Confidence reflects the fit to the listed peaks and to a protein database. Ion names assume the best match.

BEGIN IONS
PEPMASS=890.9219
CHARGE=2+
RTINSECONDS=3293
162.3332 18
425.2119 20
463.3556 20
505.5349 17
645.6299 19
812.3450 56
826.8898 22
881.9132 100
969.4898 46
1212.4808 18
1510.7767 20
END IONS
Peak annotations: precursor-H2O++ (881.91), y6+ (812.35), b9+ (969.49), y3+ (425.21), y10+ (1212.48)
Proposed peptide: EALVREGVDEEESYR
Match probability: 60%

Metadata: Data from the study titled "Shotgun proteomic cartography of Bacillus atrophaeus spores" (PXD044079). The biological material was derived from Bacillus atrophaeus ATCC 9372. Sample conditions: strain: ATCC 9372; material: spores; extract: SDS-PAGE single band, trypsin digest. Digestion of the proteins employed trypsin. Acquisition instrument: Q Exactive HF.